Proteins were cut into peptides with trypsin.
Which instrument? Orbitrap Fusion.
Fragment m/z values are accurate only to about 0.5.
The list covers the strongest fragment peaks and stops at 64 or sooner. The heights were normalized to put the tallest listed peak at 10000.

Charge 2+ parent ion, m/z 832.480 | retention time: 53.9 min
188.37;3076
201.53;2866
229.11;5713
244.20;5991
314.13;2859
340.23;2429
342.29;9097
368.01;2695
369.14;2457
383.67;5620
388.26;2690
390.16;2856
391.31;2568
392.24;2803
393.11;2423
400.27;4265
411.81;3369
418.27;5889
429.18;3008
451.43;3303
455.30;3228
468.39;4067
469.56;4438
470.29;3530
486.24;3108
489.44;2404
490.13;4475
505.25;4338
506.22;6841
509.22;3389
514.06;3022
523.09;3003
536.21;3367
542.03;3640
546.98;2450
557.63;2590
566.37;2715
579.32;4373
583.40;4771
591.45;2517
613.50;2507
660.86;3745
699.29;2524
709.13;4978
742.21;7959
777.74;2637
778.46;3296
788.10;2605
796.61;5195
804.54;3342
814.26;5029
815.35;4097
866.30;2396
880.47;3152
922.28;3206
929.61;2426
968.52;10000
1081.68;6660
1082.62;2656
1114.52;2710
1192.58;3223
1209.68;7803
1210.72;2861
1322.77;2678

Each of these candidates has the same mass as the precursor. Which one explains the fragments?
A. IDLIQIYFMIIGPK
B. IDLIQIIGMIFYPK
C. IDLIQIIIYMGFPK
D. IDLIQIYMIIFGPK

The answer is C. A count of matched b and y ions gives 9 for A, 10 for B, 13 for C and 9 for D.

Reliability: 0.99
What each peak is:
244.20  y2
579.32  y5
968.52  y8
1081.68  y9
1209.68  y10
1322.77  y11
229.11  b2
342.29  b3
455.30  b4
583.40  b5
566.37  b5-NH3
314.13  a3
1082.62  y9 M+1
1210.72  y10 M+1